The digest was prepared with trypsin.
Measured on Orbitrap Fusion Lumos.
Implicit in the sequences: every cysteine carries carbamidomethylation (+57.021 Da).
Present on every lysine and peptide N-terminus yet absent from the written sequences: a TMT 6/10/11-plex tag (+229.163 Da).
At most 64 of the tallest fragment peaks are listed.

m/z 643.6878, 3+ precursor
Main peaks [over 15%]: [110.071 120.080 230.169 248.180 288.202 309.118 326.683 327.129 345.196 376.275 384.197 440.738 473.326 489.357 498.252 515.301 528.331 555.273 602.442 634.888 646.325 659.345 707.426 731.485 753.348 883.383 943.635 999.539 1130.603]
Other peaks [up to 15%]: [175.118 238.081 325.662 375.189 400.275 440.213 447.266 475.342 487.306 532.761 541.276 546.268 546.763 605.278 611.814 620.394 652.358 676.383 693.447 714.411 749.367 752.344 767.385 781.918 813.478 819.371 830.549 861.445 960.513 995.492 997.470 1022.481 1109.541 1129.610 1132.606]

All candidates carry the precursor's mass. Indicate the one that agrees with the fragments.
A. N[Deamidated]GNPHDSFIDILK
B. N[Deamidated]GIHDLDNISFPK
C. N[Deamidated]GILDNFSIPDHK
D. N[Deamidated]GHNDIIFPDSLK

N[Deamidated]GIHDLDNISFPK, option B.

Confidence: 99%
Identified fragments:
110.071,H immonium
120.080,F immonium
230.169,whole tag
326.683,b_4++
345.196,b_1
375.189,b_5-H2O++
376.275,y_1
384.197,b_5++
440.738,b_6++
473.326,y_2
487.306,a_3
498.252,b_7++
515.301,b_3
546.268,b_8-H2O++
546.763,b_8-NH3++
555.273,b_8++
611.814,b_9++
620.394,y_3
646.325,b_10-H2O++
652.358,b_4
707.426,y_4
767.385,b_5
995.492,b_7
1109.541,b_8